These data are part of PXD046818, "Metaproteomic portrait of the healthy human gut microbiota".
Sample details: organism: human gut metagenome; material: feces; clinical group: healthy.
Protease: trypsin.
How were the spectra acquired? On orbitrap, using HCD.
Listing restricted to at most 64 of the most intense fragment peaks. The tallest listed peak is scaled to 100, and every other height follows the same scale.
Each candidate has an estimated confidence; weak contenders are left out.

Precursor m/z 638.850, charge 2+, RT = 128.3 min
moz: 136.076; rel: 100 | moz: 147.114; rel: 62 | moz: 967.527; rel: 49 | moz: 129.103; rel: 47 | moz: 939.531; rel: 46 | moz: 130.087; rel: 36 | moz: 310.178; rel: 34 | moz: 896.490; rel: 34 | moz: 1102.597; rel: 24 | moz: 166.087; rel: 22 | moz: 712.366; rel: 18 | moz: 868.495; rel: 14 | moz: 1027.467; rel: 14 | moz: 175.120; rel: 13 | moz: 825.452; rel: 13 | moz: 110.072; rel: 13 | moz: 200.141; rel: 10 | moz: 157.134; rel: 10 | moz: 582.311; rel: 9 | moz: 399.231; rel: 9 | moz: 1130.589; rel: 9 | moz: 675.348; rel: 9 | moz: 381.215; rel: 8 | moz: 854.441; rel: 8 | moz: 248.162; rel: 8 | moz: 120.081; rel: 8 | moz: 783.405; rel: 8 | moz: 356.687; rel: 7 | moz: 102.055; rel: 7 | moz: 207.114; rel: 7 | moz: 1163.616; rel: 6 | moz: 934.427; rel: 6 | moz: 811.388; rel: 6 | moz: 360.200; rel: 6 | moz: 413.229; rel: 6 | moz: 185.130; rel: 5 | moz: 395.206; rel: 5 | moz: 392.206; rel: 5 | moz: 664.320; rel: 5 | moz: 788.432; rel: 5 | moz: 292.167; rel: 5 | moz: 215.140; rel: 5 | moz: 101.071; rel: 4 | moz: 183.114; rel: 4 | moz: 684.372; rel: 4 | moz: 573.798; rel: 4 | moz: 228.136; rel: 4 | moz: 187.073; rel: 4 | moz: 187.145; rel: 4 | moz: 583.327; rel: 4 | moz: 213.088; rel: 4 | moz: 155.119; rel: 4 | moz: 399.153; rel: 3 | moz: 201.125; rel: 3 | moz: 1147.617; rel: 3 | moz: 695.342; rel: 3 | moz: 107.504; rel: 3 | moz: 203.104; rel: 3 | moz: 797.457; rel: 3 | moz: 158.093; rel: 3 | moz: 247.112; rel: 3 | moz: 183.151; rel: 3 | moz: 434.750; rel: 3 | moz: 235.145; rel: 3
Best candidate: LPTRDELAAYK, 99%
Molecular formula: C57H93N15O18 | Calculated monoisotopic mass: 1275.6823 Da | Explained intensity: 71% | Bonds covered: 7 of 10 | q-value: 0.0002 | Observed mass: 1275.685 Da | Residues whose order the peaks leave open: P2-D5
Peak identities: 147.11 (y1+); 310.18 (y2+); 381.22 (y3+); 1163.62 (y10+); 582.31 (y10++); 583.33 (b5+); 292.17 (b5++); 712.37 (b6+); 356.69 (b6++); 825.45 (b7+); 413.23 (b7++); 896.49 (b8+); 967.53 (b9+); 1130.59 (b10+); 129.10 (y1-H2O+); 130.09 (y1-NH3+); 573.80 (y10-NH3++); 695.34 (b6-NH3+); 183.15 (a2+); 684.37 (a6+); 797.46 (a7+); 868.50 (a8+); 939.53 (a9+); 1102.60 (a10+); 157.13 (int. LA-CO); 185.13 (int. LA); 102.06 (E immonium); 136.08 (Y immonium)